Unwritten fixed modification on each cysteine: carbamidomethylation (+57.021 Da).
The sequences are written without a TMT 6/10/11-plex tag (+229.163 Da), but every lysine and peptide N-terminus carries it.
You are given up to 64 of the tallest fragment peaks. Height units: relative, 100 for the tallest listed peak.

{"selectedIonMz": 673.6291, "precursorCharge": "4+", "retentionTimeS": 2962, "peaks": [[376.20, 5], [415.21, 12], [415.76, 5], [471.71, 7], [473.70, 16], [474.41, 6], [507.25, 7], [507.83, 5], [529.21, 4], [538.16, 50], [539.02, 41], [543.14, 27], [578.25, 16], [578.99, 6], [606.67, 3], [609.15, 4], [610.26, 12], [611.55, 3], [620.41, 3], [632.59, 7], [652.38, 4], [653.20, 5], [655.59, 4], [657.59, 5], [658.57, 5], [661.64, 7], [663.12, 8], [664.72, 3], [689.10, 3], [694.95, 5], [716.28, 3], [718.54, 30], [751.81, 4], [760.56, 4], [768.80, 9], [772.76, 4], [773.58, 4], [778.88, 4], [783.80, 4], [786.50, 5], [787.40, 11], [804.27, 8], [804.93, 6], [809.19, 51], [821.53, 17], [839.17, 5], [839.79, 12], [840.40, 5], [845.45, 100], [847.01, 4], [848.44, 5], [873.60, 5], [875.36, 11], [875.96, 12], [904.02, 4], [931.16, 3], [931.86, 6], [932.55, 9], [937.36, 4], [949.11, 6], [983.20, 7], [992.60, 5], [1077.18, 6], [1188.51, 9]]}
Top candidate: not identified

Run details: In terms of species, the sample is from Escherichia coli. Conditions of this sample: strain: DH5-alpha; material: cell lysate digest; medium: LB broth. Enzyme used for proteolysis: trypsin. Run on Orbitrap Fusion, fragmented with CID. Fragments were measured at unit resolution, so match them within 0.5 m/z.